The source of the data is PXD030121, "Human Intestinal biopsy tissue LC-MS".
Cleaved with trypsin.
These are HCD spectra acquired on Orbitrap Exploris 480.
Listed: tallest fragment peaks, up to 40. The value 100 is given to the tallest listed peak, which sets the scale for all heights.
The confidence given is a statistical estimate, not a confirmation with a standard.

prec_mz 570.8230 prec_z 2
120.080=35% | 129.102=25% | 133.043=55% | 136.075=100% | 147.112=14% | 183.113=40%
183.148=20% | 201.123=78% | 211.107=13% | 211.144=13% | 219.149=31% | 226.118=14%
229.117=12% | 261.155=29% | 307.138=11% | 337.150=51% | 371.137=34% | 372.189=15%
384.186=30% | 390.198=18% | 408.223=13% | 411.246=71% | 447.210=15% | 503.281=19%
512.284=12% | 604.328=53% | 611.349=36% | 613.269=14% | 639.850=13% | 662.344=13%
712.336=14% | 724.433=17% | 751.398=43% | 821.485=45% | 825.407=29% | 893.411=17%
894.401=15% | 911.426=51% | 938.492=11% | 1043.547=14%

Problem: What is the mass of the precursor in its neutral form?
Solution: 1139.631 Da, where the mass equals 2 times (m/z − 1.00728).

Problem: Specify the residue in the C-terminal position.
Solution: N = asparagine.

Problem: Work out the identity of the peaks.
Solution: 384.186 = y4 | 512.284 = y5 | 611.349 = y6 | 724.433 = y7 | 821.485 = y8 | 411.246 = y8^2 | 129.102 = a2 | 136.075 = imm. Y

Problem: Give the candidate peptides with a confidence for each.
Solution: VGYPIVKPGPN, 0.99

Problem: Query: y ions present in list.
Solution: y4, y5, y6, y7 and y8.

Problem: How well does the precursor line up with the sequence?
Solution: Calculation gives m/z 570.8242, hence an error of -2.1 ppm.

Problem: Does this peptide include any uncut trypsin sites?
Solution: There are none.

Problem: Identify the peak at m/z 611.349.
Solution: The peak at m/z 611.349 is the ion y6, which here means the last 6 residues (VKPGPN), charge 1+.